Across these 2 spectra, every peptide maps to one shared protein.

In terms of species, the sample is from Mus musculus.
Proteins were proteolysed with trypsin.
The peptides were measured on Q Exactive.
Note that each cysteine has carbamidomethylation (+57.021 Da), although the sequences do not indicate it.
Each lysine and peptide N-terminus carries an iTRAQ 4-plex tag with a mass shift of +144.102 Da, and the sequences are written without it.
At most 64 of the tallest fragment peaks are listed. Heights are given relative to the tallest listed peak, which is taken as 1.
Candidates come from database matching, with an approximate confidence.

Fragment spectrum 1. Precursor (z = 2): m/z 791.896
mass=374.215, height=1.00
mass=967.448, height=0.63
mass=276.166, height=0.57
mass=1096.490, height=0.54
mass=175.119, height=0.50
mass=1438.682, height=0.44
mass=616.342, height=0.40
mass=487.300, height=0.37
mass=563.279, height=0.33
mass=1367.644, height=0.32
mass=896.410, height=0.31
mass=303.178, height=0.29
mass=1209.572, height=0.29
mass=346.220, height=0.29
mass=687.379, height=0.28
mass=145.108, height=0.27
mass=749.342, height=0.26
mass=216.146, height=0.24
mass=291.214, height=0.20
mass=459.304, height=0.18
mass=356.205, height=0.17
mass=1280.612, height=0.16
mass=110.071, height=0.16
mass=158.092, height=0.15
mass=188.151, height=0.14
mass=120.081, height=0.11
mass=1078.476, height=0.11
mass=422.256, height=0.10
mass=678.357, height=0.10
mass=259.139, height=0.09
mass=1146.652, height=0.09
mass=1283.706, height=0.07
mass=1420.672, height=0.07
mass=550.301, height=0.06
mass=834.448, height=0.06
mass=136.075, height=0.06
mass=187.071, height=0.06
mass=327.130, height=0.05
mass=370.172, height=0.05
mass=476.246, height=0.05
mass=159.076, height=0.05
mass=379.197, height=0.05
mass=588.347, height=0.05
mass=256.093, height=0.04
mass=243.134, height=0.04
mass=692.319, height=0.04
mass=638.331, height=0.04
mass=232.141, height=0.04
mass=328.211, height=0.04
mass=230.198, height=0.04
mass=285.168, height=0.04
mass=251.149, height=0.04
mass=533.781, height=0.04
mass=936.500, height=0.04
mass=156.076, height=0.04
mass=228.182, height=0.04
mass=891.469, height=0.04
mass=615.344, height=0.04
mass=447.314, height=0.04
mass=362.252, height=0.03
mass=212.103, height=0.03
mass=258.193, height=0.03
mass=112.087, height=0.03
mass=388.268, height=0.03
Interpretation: ASALEAFGESAETR (high)
Peaks accounted for:
374.22: b3
967.45: y9
276.17: y2
1096.49: y10
175.12: y1
616.34: b5
487.30: b4
563.28: y5
1367.64: y13
896.41: y8
303.18: b2
1209.57: y11
346.22: a3
687.38: b6
145.11: intact tag
749.34: y7
216.15: b1
459.30: a4
356.21: b3-H2O
1280.61: y12
158.09: y1-NH3
188.15: a1
120.08: F immonium
1078.48: y10-H2O
259.14: y2-NH3
834.45: b7
187.07: int. GE
476.25: y4
159.08: int. SA
588.35: a5
243.13: int. LE
692.32: y6
285.17: b2-H2O
891.47: b8
112.09: R-NH3 immonium

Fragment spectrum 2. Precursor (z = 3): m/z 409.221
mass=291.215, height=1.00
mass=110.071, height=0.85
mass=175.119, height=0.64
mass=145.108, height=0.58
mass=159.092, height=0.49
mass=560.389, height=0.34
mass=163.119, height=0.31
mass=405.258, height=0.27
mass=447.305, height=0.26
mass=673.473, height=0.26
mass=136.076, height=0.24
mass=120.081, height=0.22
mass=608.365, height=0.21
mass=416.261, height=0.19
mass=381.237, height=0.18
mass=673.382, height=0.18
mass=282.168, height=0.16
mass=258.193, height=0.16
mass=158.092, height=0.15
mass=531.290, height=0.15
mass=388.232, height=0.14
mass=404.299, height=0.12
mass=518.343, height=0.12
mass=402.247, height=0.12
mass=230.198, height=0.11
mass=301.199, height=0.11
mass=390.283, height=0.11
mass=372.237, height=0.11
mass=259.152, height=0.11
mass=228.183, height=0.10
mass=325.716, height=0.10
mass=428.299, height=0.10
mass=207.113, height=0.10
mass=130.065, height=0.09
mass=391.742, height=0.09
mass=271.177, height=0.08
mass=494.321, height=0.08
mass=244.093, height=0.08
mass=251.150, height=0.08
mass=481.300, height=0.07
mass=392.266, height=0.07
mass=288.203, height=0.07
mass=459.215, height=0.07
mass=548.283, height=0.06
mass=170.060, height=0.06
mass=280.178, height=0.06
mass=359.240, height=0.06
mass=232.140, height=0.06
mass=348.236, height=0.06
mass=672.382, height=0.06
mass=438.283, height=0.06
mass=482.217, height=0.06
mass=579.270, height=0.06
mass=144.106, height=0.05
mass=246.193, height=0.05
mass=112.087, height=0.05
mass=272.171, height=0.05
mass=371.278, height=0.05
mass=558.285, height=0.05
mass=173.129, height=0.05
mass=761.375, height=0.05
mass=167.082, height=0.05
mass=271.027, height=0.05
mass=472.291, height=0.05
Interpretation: INHWDGAIR (fairly high)
Peaks accounted for:
110.07: H immonium
175.12: y1
145.11: intact tag
159.09: W immonium
416.26: y4
258.19: b1
158.09: y1-NH3
531.29: y5
230.20: a1
372.24: b2
271.18: y2-NH3
244.09: int. DGA
481.30: a3
288.20: y2
359.24: y3
112.09: R-NH3 immonium

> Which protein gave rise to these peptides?
Tubulin-specific chaperone D (Tbcd, Q8BYA0).

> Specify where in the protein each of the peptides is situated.
ASALEAFGESAETR (24-37), INHWDGAIR (574-582).

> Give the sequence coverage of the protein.
The peptides include 23 of the 1196 residues of the protein (2%).